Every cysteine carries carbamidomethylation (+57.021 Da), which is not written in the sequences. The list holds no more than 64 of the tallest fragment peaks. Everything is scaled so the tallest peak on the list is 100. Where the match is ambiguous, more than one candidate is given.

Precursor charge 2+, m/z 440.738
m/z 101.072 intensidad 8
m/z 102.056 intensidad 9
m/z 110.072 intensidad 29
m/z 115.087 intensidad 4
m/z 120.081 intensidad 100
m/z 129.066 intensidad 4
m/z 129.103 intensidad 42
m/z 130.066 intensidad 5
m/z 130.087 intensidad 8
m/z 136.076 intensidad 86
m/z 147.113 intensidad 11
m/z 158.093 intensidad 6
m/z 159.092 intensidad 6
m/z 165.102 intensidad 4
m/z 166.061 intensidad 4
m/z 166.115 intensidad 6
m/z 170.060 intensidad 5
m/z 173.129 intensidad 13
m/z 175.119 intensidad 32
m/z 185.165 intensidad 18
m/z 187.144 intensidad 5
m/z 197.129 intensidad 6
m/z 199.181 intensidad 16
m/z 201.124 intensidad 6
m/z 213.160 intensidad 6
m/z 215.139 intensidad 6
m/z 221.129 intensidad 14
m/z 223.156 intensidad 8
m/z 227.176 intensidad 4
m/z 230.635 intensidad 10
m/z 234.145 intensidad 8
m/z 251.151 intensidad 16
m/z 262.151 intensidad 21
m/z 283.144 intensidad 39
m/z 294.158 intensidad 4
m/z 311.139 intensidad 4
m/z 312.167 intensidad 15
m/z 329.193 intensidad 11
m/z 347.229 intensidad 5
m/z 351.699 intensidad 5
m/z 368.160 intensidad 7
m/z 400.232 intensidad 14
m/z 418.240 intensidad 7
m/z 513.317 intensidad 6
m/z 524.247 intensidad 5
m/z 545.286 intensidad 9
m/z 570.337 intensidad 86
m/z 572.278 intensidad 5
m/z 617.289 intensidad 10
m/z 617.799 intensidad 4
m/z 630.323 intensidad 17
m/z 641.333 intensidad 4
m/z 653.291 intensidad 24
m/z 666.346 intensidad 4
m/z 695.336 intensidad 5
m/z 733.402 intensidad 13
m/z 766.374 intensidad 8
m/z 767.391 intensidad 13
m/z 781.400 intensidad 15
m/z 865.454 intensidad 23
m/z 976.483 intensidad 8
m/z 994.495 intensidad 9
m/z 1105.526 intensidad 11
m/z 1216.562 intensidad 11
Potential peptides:
* FYGLAPGR | confident, 99%
Molecular formula: C42H61N11O10
Backbone bonds with an ion: 6 of 7
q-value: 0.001
Source protein: glutamine--tRNA ligase (Tb09.160.3730, Q38F32)
Species: Trypanosoma brucei
Order not shown by the fragments: P6-G7
Ions assigned: 120.081 immonium F, 136.076 immonium Y, 158.093 y1-NH3, 175.119 y1, 283.144 a2, 311.139 b2, 312.167 y3-NH3, 329.193 y3, 368.160 b3, 400.232 y4, 513.317 y5, 570.337 y6, 733.402 y7

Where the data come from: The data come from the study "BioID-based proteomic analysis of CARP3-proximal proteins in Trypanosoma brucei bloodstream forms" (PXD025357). The analysed material came from Trypanosoma brucei. Recorded for this sample: material: cells; time: bloodstream form. The proteins had been digested by trypsin. Mass spectrometer: Q Exactive. The peak lists were processed by MaxQuant, which moves fragments of known charge to their 1+ m/z.